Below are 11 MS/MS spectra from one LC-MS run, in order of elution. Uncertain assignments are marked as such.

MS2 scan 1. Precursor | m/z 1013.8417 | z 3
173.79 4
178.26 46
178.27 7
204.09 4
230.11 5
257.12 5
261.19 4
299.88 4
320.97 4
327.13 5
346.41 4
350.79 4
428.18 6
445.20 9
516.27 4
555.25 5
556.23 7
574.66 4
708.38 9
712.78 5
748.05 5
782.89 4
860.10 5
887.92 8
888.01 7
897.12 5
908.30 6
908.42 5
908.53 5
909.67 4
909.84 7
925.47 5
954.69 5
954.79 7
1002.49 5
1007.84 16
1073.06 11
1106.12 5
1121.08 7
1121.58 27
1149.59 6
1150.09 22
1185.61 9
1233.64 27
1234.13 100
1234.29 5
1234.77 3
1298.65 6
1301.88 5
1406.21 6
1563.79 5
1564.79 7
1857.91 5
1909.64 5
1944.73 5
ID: QTSQQPAGPPAQQRPPPQGGPPQ[Deamidated]PGPGPQR 40%; else QTSQQPAGPPAQQRPPPQ[Deamidated]GGPPQPGPGPQR 25%; else QTSQQPAGPPAQ[Deamidated]QRPPPQGGPPQPGPGPQR 10%; else QTSQQPAGPPAQQ[Deamidated]RPPPQGGPPQPGPGPQR 5%
The fragments leave the site open.
Fragment annotation, taking the likeliest candidate: {"b(2)": 230.11, "int(QQ)": 257.12, "b(4)-NH3": 428.18, "b(4)": 445.20, "y(10) 2+": 516.27, "b(5)-H2O": 555.25, "b(5)-NH3": 556.23, "y(7)": 708.38, "y(16) 2+": 782.89, "p-H2O 3+": 1007.84, "y(21) 2+": 1073.06, "y(22) 2+": 1121.58, "y(23) 2+": 1150.09, "y(24) 2+": 1185.61, "y(25) 2+": 1234.13, "y(16)": 1564.79}

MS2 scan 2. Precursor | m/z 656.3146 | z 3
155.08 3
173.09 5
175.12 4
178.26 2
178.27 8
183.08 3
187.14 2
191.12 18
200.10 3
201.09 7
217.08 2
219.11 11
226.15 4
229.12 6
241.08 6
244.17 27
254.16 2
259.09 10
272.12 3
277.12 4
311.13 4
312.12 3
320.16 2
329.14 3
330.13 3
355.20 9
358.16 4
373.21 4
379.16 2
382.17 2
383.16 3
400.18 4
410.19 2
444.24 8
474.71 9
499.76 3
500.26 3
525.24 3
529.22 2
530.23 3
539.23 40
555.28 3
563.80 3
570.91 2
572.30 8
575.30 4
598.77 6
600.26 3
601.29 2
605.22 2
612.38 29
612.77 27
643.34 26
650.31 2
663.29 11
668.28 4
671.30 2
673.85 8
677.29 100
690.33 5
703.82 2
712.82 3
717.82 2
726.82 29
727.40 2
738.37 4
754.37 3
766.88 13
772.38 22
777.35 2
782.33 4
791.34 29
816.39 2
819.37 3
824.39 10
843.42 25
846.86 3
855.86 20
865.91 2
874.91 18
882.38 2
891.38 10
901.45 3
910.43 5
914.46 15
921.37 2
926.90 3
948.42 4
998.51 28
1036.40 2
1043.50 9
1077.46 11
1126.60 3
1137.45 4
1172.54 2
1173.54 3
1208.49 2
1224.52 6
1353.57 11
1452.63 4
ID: FATDGEGYKPC[Propionamide]DPQVIR 75%
Fragment annotation: {"y(1)": 175.12, "a(2)": 191.12, "b(2)": 219.11, "b(3)": 320.16, "y(8) 2+": 499.76, "y(8) 2+ iso1": 500.26, "b(10)-NH3 2+": 525.24, "y(9) 2+": 563.80, "y(5)": 612.38, "p-H2O 3+": 650.31, "y(11) 2+": 673.85, "y(6)": 727.40, "y(12) 2+": 738.37, "y(13) 2+": 766.88, "y(14) 2+": 824.39, "y(15)-H2O 2+": 865.91, "y(15) 2+": 874.91, "y(7)": 901.45, "y(16) 2+": 910.43, "y(8)": 998.51, "y(9)": 1126.60}

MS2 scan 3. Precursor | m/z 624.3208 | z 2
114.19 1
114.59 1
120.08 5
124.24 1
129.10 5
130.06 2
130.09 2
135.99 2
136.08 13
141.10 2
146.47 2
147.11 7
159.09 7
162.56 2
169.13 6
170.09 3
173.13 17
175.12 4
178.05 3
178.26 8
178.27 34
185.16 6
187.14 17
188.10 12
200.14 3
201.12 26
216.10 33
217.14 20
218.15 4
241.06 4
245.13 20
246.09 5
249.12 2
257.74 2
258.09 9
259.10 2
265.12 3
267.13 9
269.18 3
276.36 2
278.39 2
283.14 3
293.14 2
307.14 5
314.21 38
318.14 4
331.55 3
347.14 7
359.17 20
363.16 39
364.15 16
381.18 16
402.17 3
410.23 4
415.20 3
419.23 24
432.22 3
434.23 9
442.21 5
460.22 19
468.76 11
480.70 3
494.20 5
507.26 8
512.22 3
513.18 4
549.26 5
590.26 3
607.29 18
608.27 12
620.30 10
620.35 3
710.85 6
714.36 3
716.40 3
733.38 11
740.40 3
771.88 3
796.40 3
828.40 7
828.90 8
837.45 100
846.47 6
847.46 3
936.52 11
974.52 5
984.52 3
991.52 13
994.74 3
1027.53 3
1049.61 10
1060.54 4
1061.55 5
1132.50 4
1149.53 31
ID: WSQLLAN[Deamidated]SATR 90%
Modifications: deamidation on N7
Calculated monoisotopic mass: 1246.6306 Da
Precursor mass error: -2.8 ppm
Cleavages seen: 8 of 10
Fragment annotation: {"W immonium": 159.09, "y(1)": 175.12, "b(3)": 402.17, "y(4)": 434.23, "y(5)": 549.26, "y(6)": 620.30, "y(7)": 733.38, "b(7)-H2O": 796.40, "y(8)": 846.47, "y(9)": 974.52, "y(10)": 1061.55}

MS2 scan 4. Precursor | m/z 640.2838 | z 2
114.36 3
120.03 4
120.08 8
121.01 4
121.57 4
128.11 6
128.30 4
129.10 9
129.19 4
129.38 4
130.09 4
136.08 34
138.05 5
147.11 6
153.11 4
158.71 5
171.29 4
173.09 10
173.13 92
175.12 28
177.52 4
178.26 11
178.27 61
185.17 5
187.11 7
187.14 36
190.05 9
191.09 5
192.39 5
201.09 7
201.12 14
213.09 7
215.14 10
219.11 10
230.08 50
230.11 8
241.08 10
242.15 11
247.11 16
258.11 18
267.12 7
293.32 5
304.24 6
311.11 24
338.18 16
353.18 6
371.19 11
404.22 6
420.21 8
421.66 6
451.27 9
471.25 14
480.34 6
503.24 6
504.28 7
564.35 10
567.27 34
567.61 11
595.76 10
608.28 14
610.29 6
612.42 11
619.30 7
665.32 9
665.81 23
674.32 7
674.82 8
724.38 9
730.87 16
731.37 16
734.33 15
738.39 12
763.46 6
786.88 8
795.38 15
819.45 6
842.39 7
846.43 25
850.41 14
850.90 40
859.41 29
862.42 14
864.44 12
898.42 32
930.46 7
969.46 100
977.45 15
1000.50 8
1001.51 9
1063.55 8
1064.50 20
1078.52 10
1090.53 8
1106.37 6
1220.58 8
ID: YM[Oxidation]AC[Carbamidomethyl]C[Propionamide]LLYR 90%
Modifications: oxidation on M2, carbamidomethylation on C4 and propionamide on C5
Calculated monoisotopic mass: 1278.5559 Da
Precursor mass error: -2.2 ppm
Cleavages seen: 7 of 8
Fragment annotation: {"Y immonium": 136.08, "y(1)": 175.12, "b(2)-CH4SO": 247.11, "b(2)": 311.11, "y(2)": 338.18, "y(3)": 451.27, "y(4)": 564.35, "p-CH4SO 2+": 608.28, "y(5)": 738.39, "y(6)": 898.42, "y(7)": 969.46}

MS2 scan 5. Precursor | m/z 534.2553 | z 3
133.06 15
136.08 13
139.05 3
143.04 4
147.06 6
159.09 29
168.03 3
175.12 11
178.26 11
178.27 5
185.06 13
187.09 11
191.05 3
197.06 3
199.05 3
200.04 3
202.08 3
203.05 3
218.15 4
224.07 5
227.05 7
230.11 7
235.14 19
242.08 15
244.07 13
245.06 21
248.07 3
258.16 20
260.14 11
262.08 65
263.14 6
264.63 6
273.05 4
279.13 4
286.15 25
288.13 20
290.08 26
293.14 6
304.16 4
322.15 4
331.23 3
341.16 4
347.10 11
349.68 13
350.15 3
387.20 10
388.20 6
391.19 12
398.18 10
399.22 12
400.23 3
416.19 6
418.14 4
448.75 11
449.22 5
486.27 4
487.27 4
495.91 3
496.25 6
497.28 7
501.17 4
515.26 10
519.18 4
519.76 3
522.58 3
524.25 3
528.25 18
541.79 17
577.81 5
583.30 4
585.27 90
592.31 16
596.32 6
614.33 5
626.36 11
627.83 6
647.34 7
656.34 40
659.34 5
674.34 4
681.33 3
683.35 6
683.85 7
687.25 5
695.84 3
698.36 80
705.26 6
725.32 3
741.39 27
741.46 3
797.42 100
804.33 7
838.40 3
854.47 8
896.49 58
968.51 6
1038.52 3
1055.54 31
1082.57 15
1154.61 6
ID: no peptide assigned

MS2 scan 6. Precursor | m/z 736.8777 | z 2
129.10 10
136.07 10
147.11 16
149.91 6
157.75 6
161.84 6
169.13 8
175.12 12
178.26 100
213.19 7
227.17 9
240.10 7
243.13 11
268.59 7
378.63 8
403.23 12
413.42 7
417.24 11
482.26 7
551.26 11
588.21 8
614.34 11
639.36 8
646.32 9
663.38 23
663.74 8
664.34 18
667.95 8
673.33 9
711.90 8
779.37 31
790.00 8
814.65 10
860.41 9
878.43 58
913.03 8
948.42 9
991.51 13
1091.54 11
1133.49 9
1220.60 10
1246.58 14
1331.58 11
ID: ILLNAC[Propionamide]C[Carbamidomethyl]PGWVR 40%
Fragment annotation: {"y(1)": 175.12, "b(2)": 227.17, "y(5)": 614.34, "y(7)": 948.42, "y(9)": 1133.49, "y(10)": 1246.58}

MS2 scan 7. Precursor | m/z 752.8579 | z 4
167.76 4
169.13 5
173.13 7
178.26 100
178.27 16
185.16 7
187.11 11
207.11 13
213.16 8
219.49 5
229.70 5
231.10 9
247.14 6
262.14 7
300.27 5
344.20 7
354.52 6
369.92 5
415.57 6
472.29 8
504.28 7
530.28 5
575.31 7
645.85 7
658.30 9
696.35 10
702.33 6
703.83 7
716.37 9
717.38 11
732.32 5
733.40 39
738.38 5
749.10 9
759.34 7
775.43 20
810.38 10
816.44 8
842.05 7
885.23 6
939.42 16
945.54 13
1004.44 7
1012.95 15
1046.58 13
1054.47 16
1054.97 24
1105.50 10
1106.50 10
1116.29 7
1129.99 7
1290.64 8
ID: KFPVFNPATEEELC[Propionamide]QVEEGDKADVDK 30%
Fragment annotation: {"y(2)": 262.14, "int(FPV)": 344.20, "b(4)": 472.29, "y(12)-NH3 2+": 658.30, "b(6)-NH3": 716.37, "b(6)": 733.40, "y(20) 3+": 759.34, "y(14) 2+": 810.38, "y(16) 2+": 939.42, "y(18) 2+": 1054.47, "y(18) 2+ iso1": 1054.97, "y(10)": 1105.50, "y(10) iso1": 1106.50, "y(20)-NH3 2+": 1129.99}

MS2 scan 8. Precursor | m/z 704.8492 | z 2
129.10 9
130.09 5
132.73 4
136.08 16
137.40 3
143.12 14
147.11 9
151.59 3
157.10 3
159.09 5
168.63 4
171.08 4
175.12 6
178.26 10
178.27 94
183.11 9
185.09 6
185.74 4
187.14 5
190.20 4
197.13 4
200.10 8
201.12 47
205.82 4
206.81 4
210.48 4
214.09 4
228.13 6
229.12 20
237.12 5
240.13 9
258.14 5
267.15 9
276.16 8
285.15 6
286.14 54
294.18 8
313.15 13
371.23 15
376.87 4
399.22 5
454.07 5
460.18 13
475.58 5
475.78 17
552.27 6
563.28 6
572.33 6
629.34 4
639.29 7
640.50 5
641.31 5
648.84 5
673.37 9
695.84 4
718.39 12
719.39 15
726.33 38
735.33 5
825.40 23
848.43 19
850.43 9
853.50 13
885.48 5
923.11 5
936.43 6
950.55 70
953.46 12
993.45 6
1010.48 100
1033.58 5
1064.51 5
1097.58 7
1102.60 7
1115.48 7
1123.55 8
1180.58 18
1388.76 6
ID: N[Deamidated]LGIGQVSSFEEK 98%
Modifications: deamidation on N1
Calculated monoisotopic mass: 1407.6882 Da
Precursor mass error: -3.1 ppm
Cleavages seen: 10 of 12
Fragment annotation: {"y(1)-H2O": 129.10, "y(1)-NH3": 130.09, "y(1)": 147.11, "a(2)": 201.12, "int(GIG)": 228.13, "b(2)": 229.12, "a(3)": 258.14, "y(2)": 276.16, "int(GQV)": 285.15, "b(3)": 286.14, "a(4)": 371.23, "b(4)": 399.22, "y(4)": 552.27, "y(5)": 639.29, "p-H2O 2+": 695.84, "y(6)": 726.33, "y(7)": 825.40, "y(8)-NH3": 936.43, "y(8)": 953.46, "y(9)-NH3": 993.45, "y(9)": 1010.48, "y(10)": 1123.55, "y(11)": 1180.58}

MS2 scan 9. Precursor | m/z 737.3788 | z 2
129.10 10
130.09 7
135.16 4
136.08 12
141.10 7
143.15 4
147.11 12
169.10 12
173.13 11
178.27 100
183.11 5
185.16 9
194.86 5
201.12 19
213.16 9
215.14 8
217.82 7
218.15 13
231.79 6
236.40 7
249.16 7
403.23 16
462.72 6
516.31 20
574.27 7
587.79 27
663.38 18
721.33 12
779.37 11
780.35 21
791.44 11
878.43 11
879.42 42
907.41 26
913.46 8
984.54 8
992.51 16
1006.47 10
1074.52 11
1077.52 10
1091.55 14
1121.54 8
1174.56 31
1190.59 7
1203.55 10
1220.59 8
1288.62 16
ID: ISVPAVWC[Carbamidomethyl]TVGRD[Methyl] 50%; else ISVPAVWC[Carbamidomethyl]TVGR[Methyl]D 35%
The fragments leave the site open.
Fragment annotation, taking the likeliest candidate: {"a(2)": 173.13, "b(2)-H2O": 183.11, "b(2)": 201.12, "y(10) 2+": 587.79, "y(6)": 721.33, "y(7)": 907.41, "b(8)": 913.46, "y(8)": 1006.47, "y(9)": 1077.52, "y(10)": 1174.56}

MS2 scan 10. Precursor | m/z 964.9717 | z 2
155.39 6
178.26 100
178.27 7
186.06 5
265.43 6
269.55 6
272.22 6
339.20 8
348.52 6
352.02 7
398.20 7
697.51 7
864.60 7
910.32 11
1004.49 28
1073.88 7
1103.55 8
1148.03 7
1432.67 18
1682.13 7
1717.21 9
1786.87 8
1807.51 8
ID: ASPAAVEEAVPE[Methyl]WASC[Carbamidomethyl]LK 35%
Fragment annotation: {"int(PAAV)": 339.20, "b(5)": 398.20, "y(8)": 1004.49, "y(9)": 1103.55, "y(12)": 1432.67}

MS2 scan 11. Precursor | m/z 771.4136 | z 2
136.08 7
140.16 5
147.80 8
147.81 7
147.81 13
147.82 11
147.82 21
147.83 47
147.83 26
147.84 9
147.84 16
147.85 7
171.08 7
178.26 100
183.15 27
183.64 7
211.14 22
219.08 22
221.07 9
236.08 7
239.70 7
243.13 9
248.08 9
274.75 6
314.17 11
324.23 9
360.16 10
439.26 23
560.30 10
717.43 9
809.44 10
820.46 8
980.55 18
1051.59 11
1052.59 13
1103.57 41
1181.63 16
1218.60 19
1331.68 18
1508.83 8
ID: PILDPADFLGLQDK 90%
Modifications: none
Calculated monoisotopic mass: 1540.8137 Da
Precursor mass error: -0.7 ppm
Cleavages seen: 5 of 13
Fragment annotation: {"a(2)": 183.15, "b(2)": 211.14, "b(3)": 324.23, "b(4)": 439.26, "y(5)": 560.30, "y(7)": 820.46, "y(10)": 1103.57, "y(11)": 1218.60, "y(12)": 1331.68}

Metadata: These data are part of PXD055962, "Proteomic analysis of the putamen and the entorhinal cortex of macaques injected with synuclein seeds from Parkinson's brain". Experimental condition: organism: Papio (baboon). Digested with trypsin. How were the spectra acquired? On Orbitrap Fusion Lumos, using HCD.